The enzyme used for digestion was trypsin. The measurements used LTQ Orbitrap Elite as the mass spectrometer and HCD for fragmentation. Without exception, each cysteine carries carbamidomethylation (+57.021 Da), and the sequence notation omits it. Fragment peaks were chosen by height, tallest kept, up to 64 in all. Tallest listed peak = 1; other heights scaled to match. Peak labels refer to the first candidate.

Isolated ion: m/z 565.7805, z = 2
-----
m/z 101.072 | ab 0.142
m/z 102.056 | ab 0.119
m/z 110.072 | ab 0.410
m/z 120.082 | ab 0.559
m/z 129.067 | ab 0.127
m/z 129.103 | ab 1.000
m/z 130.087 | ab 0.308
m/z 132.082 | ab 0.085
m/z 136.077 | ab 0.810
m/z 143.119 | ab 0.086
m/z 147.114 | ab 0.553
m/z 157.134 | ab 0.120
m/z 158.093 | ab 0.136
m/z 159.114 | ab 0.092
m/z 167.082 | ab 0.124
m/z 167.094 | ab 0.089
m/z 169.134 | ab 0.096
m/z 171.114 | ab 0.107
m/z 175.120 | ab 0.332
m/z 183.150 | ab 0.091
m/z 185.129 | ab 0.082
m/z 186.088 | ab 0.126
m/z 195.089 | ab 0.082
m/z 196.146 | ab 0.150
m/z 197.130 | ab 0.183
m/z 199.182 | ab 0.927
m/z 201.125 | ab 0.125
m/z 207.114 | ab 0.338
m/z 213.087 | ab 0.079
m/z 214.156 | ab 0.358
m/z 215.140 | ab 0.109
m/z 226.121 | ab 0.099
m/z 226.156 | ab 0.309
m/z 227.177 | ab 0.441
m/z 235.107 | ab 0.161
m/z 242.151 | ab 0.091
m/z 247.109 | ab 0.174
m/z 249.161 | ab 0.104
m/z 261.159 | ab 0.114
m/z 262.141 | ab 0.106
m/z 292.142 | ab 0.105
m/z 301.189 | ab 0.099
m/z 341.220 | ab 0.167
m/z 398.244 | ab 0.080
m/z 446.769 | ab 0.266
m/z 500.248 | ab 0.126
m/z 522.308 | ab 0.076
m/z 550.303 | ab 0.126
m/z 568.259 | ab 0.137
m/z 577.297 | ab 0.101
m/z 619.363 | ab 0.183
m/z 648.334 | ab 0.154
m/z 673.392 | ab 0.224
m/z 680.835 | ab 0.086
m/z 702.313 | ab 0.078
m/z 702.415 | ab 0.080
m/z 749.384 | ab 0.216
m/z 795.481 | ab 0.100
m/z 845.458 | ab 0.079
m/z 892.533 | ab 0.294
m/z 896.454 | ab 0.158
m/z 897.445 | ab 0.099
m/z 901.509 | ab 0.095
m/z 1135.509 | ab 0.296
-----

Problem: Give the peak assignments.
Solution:
m/z 175.120: y1
m/z 577.297: y5
m/z 648.334: y6
m/z 749.384: y7
m/z 896.454: y8
m/z 235.107: b2
m/z 158.093: y1-17
m/z 207.114: a2
m/z 102.056: imm E
m/z 120.082: imm F
m/z 136.077: imm Y

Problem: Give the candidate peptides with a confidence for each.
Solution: AYFTASSVER
Conf.: 99%